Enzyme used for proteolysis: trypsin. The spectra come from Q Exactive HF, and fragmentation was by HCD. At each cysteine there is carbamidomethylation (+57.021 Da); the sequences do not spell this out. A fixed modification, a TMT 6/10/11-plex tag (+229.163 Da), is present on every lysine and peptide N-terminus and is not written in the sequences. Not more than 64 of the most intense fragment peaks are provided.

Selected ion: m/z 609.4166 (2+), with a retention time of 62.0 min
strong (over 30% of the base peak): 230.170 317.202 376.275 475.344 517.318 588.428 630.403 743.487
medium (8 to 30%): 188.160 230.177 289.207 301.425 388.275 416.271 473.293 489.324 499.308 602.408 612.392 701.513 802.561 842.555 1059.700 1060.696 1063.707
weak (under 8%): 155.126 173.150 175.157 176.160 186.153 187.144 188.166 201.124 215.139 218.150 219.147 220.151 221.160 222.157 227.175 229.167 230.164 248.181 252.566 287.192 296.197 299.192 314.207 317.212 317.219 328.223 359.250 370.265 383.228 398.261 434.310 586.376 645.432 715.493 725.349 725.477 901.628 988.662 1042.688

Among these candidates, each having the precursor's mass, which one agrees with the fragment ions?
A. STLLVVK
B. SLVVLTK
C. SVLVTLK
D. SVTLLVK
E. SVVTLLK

Choice D (SVTLLVK). The counts of b and y ions that match are 6 for A, 4 for B, 6 for C, 12 for D and 6 for E.

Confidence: confident
Fragment ions:
- internal TL-CO, 187.144
- internal VT, 201.124
- internal TL, 215.139
- internal LL, 227.175
- whole tag, 230.170
- a1, 289.207
- internal VTL-H2O, 296.197
- internal VTL, 314.207
- b1, 317.202
- internal TLL, 328.223
- y1-NH3, 359.250
- y1, 376.275
- a2, 388.275
- b2-H2O, 398.261
- b2, 416.271
- y2, 475.344
- a3, 489.324
- b3-H2O, 499.308
- b3, 517.318
- y3, 588.428
- a4, 602.408
- b4-H2O, 612.392
- b4, 630.403
- y4, 701.513
- a5, 715.493
- b5-H2O, 725.477
- b5, 743.487
- y5, 802.561
- b6, 842.555
- y6, 901.628